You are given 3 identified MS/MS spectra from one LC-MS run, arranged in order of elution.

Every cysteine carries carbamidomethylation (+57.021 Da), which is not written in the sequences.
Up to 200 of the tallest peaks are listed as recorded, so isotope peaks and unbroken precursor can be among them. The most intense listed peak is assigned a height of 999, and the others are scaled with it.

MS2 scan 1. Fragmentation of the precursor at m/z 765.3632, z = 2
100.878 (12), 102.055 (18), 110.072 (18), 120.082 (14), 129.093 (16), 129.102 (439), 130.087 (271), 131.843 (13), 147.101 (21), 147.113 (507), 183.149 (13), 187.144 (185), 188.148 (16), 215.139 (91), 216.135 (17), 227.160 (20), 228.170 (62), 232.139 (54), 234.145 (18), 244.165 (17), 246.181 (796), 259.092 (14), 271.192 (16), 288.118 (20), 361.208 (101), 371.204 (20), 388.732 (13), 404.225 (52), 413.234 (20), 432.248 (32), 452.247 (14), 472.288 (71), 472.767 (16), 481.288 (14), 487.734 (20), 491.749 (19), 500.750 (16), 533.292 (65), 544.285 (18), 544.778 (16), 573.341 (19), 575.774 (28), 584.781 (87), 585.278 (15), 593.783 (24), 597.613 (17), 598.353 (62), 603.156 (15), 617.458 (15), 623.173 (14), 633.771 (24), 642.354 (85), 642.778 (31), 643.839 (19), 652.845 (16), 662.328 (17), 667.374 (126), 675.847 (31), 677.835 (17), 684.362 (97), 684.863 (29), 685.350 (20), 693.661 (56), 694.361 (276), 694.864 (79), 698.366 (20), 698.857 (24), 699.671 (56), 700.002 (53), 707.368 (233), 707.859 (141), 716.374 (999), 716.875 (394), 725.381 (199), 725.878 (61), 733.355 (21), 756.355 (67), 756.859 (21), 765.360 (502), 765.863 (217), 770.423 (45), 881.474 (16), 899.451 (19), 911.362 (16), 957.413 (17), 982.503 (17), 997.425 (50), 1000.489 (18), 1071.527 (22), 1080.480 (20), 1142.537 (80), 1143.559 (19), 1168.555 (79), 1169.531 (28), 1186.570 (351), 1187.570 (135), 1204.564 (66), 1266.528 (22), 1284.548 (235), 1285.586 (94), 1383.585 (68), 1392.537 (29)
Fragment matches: {"147.113": "y(1) +K", "246.181": "y(2) +V", "361.208": "y(3) +D", "432.248": "y(4) +A", "533.292": "y(5) +T", "215.139": "b(2) +TL", "472.288": "b(4) +TR", "573.341": "b(5) +T", "1284.548": "b(11)", "642.778": "b(11)++", "129.102": "y(1)-H2O", "130.087": "y(1)-NH3", "228.170": "y(2)-H2O", "642.354": "b(6)-H3PO4", "899.451": "b(8)-H3PO4", "1080.480": "b(9)-H2O", "1186.570": "b(11)-H3PO4", "1266.528": "b(11)-H2O", "593.783": "b(11)-H3PO4++", "633.771": "b(11)-H2O++", "187.144": "a(2)", "716.374": "precursor-H3PO4++", "756.355": "precursor-H2O++", "765.360": "precursor++", "288.118": "int. TAD", "102.055": "imm. E", "188.148": "a(2) isotope", "716.875": "precursor-H3PO4++ isotope", "756.859": "precursor-H2O++ isotope", "765.863": "precursor++ isotope", "1187.570": "b(11)-H3PO4 isotope"}
Proposed sequence: TLTRTS(ph)QETADVK
Probability: 95%
Source protein: Nuclear pore complex protein Nup93 (NUP93, Q8N1F7)
Order taken from the database: T1-L2, T3-R4, S6-E8

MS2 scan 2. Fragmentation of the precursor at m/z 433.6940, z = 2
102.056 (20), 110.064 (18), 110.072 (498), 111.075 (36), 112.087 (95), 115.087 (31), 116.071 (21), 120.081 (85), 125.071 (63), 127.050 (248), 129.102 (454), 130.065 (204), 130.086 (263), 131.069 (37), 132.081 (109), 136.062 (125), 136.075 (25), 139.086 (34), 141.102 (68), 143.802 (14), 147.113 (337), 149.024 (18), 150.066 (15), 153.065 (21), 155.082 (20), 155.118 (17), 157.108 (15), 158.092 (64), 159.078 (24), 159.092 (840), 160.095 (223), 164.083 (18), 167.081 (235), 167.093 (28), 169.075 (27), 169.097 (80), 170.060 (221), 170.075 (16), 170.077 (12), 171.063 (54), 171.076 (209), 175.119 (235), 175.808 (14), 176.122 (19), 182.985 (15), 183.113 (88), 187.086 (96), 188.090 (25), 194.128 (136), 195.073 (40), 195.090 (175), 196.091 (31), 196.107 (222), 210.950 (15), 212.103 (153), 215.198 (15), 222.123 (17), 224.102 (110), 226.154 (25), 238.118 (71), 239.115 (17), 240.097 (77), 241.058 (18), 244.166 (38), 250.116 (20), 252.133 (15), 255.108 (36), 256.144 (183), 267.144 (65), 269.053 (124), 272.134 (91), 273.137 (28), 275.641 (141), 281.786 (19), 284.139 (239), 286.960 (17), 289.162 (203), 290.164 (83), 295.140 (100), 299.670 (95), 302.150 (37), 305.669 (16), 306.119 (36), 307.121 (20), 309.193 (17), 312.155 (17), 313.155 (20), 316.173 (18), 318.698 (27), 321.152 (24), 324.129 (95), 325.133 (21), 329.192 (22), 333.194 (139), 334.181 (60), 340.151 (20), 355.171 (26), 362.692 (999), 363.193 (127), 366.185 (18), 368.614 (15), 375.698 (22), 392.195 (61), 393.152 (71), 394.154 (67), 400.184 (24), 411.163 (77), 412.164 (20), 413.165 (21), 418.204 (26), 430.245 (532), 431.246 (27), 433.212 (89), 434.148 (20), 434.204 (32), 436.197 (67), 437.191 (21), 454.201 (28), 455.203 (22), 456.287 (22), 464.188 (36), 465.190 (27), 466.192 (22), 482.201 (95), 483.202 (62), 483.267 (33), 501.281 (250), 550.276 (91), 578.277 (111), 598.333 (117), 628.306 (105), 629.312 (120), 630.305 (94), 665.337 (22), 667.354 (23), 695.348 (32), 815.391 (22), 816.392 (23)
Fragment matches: {"147.113": "y(1) +K", "333.194": "y(2) +W", "430.245": "y(3) +P", "501.281": "y(4) +A", "598.333": "y(5) +P", "299.670": "y(5)++", "269.053": "b(2) +TS(ph)", "129.102": "y(1)-H2O", "130.086": "y(1)-NH3", "483.267": "y(4)-H2O", "667.354": "y(6)-H3PO4", "334.181": "y(6)-H3PO4++", "171.076": "b(2)-H3PO4", "241.058": "a(2)", "159.092": "imm. W", "160.095": "imm. W isotope", "431.246": "y(3) isotope"}
Proposed sequence: TS(ph)PAPWK
Probability: 98%
Source protein: Serine/arginine repetitive matrix protein 2 (SRRM2, Q9UQ35)
Order taken from the database: T1-S2

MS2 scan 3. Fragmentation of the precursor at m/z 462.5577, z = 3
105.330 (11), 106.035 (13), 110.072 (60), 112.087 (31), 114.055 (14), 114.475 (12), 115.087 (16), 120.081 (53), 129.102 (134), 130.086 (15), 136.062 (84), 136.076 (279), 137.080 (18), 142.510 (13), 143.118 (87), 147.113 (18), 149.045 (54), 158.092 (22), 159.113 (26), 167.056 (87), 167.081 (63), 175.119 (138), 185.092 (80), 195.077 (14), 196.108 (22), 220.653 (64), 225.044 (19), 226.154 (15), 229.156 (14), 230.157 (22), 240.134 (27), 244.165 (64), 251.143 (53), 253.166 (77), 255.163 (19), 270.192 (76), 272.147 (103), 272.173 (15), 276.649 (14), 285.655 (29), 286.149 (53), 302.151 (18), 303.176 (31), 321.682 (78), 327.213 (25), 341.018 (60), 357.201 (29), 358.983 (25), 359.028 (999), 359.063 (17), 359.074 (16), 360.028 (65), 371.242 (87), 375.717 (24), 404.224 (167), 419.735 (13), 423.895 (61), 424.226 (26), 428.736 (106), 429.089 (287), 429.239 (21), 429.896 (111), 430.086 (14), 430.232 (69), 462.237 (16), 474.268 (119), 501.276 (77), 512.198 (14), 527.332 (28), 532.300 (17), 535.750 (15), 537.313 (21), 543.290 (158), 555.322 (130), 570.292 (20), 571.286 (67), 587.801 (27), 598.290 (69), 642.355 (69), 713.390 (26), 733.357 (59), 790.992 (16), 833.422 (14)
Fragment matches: {"175.119": "y(1) +R", "303.176": "y(2) +Q", "404.224": "y(3) +T", "501.276": "y(4) +P", "251.143": "y(4)++", "270.192": "b(2) +IR", "371.242": "b(3) +T", "555.322": "b(5) +PS", "158.092": "y(1)-NH3", "286.149": "y(2)-NH3", "570.292": "y(5)-H3PO4", "285.655": "y(5)-H3PO4++", "733.357": "y(6)-H3PO4", "587.801": "y(10)-H3PO4++", "253.166": "b(2)-NH3", "537.313": "b(5)-H2O", "527.332": "a(5)", "429.896": "precursor-H3PO4+++", "112.087": "imm. R-NH3", "136.076": "imm. Y", "137.080": "imm. Y isotope", "430.232": "precursor-H3PO4+++ isotope"}
Proposed sequence: IRTPSYS(ph)PTQR
Probability: 99%
Source protein: Histone-lysine N-methyltransferase 2A (KMT2A, Q03164)
Order taken from the database: I1-R2, P4-S5, Y6-S7

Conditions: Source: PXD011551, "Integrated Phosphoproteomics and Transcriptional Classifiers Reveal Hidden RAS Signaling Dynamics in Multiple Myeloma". Sample from Homo sapiens. Conditions of this sample: health: multiple myeloma; strain: AMO-1; extract: phosphopeptide enrichment (Fe3+-IMAC). Protein cleavage by trypsin. The instrument was Q Exactive Plus, and the fragmentation method was HCD.